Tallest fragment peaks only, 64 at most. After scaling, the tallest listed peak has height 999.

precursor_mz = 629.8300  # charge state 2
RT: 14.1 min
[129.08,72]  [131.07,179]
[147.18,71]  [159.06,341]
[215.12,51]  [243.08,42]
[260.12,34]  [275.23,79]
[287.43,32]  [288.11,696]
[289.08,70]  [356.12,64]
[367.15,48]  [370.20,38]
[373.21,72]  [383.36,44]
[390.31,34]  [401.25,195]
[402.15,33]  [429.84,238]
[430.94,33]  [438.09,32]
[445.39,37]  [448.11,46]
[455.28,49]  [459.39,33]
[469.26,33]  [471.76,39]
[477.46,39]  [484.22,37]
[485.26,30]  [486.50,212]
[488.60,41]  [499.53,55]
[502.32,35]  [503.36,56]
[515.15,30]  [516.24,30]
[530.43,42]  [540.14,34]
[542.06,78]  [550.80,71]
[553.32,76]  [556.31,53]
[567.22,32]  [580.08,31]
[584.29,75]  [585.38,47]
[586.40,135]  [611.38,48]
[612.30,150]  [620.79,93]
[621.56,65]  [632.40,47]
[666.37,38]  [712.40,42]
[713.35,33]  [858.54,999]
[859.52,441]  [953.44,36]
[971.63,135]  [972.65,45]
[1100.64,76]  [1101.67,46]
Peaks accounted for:
  147.18 y1 +K
  275.23 y2 +K
  503.36 y4 +VE
  632.40 y5 +E
  858.54 y7 +PE
  429.84 y7++
  971.63 y8 +L
  486.50 y8++
  1100.64 y9 +E
  550.80 y9++
  586.40 y10++ +A
  159.06 b2 +SA
  288.11 b3 +E
  401.25 b4 +L
  383.36 b4-H2O
  131.07 a2
  260.12 a3
  373.21 a4
  620.79 prec-H2O++
  402.15 b4 iso1
  859.52 y7 iso1
  972.65 y8 iso1
  1101.67 y9 iso1
ID: SAELPEEVEKK (prob. 99%)
Elemental formula: C54H91N13O21; Monoisotopic mass: 1257.6452 Da; Precursor mass error: +0.2 ppm; Intensity explained: 69%; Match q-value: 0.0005; Protein: Lon protease (lon, B8I6Q4); Position in protein: 263-273; Taxon: Ruminiclostridium cellulolyticum

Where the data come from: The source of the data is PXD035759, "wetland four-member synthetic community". Sample details: organism: Ruminiclostridium cellulolyticum + Desulfovibrio vulgaris + Methanospirillum hungatei + Methanosaeta concilii; strain: H10 + Hildenborough + JF-1 + GP6; material: cells (quad-culture cell pellet); medium: modified VM medium with 10 g/L cellulose. Peptides were generated by digestion with trypsin. Tandem mass spectra were obtained on LTQ Orbitrap Elite by means of HCD fragmentation. Low-resolution MS/MS; allow 0.5 m/z on fragment masses.